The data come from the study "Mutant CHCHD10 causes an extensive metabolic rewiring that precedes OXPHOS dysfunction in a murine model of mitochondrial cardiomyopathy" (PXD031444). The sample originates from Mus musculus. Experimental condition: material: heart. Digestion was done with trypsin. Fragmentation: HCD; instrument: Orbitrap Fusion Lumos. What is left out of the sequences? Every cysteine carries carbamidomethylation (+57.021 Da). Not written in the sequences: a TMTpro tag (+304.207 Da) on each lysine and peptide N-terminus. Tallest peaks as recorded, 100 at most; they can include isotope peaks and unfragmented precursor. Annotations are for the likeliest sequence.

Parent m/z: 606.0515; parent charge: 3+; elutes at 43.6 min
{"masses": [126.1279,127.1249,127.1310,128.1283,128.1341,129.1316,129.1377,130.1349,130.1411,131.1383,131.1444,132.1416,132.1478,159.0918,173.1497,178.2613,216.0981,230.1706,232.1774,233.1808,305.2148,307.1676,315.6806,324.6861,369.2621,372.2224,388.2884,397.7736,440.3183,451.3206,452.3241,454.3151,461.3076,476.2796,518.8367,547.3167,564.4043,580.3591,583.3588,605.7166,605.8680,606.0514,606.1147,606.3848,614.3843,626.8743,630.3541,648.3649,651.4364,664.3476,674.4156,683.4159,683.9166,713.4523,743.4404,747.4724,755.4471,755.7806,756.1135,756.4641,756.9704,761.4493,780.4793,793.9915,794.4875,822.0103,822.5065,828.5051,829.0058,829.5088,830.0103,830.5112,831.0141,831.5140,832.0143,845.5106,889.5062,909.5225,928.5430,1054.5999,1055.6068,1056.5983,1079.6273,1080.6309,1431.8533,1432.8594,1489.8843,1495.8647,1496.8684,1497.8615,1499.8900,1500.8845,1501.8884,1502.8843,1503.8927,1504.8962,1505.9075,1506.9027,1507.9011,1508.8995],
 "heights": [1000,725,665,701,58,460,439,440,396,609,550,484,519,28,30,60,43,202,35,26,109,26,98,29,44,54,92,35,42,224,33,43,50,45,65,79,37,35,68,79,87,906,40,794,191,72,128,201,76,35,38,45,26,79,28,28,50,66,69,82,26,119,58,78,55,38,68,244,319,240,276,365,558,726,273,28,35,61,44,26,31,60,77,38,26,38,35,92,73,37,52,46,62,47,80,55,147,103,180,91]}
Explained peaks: 126.1279 -> tag reporter | 606.0514 -> p³⁺ | 606.3848 -> p³⁺ M+1 | 127.1249 -> tag reporter | 128.1283 -> tag reporter | 127.1310 -> tag reporter | 131.1383 -> tag reporter | 131.1444 -> tag reporter | 132.1478 -> tag reporter | 132.1416 -> tag reporter | 129.1316 -> tag reporter | 130.1349 -> tag reporter | 129.1377 -> tag reporter | 130.1411 -> tag reporter | 451.3206 -> y1 | 305.2148 -> whole tag | 1079.6273 -> y7 | 651.4364 -> y3 | 626.8743 -> b6²⁺ | 583.3588 -> b5²⁺ | 518.8367 -> b4²⁺ | 909.5225 -> y5 | 780.4793 -> y4 | 128.1341 -> tag reporter | 683.4159 -> b7²⁺ | 369.2621 -> b1²⁺ | 454.3151 -> b3²⁺ | 1080.6309 -> y7 M+1 | 674.4156 -> b7-H2O²⁺ | 564.4043 -> y2 | 397.7736 -> b2²⁺ | 452.3241 -> y1 M+1 | 683.9166 -> b7²⁺ M+1
Proposed peptides:
1. KGIEESLK (probable)
Monoisotopic mass: 1815.1287 Da; Bonds covered: 7 of 7; Protein: Hydroxyacyl-coenzyme A dehydrogenase, mitochondrial (Hadh, Q61425); Protein positions: 68-75; Neutral mass: 1815.133 Da; Order not fixed by the main ion series: none